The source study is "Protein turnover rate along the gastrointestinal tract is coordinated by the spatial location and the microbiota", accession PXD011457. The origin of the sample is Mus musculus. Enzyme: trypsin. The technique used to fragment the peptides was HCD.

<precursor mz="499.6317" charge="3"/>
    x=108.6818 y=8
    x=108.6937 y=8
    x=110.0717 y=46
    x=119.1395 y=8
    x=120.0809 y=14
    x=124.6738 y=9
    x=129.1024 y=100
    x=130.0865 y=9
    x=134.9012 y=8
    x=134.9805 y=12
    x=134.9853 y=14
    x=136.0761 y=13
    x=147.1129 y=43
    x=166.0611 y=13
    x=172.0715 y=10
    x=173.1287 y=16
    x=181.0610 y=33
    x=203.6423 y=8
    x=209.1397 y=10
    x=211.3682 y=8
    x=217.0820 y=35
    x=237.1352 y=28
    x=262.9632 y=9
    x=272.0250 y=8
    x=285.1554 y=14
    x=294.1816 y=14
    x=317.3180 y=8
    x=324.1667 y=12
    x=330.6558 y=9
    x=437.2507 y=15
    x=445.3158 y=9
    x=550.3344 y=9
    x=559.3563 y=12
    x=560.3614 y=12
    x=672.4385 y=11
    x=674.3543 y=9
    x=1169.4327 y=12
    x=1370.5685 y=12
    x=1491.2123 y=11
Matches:
1. VHSLLSSTINGIKK - 99%
PTMs: none | Calculated monoisotopic mass: 1495.8722 Da | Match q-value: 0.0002 | Species: Mus musculus | Neutral mass: 1495.873 Da | Order not fixed by the main ion series: V1-H2, S6-T8, G11-K13
Explained peaks: 110.07 (H immonium); 129.10 (y1-H2O+); 130.09 (y1-NH3+); 147.11 (y1+); 209.14 (a2+); 237.14 (b2+); 285.16 (int. ING); 324.17 (b3+); 437.25 (b4+); 445.32 (y4+); 550.33 (b5+); 559.36 (y5+); 672.44 (y6+)